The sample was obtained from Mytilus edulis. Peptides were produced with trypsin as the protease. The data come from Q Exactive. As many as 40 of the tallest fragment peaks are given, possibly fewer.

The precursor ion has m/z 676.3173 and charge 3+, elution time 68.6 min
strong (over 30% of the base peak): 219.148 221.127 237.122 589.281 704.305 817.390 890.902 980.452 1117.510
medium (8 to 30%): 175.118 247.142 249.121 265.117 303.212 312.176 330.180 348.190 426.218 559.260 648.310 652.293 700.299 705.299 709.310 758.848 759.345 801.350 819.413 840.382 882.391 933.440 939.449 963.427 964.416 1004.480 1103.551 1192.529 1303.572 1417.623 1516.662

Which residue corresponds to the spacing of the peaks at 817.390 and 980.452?
A gap of 163.062 fits tyrosine (Y), residue mass 163.063.

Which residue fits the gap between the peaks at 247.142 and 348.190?
Subtraction gives 101.048, which matches the residue mass of threonine (T) (101.048).

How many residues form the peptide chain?
Peptide length = 16 residues.

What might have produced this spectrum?
* FVTYVNGEHYIDYNHR	99%

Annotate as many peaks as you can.
a2 219.148
y7 980.452
y4 589.281
TY-CO internal 237.122
y6 817.390
y8 1117.510
y5 704.305
y14(2+) 890.902
TY internal 265.117
y12(2+)+i 759.345
b2 247.142
y1 175.118
y11 1417.623
y8(2+) 559.260
y11(2+) 709.310
y10 1303.572
y12(2+) 758.848
y13(2+) 840.382
y14-NH3(2+) 882.391
b3 348.190
y2 312.176
y10(2+) 652.293
b3-H2O 330.180
b10-H2O 1192.529
y3 426.218
y7-NH3 963.427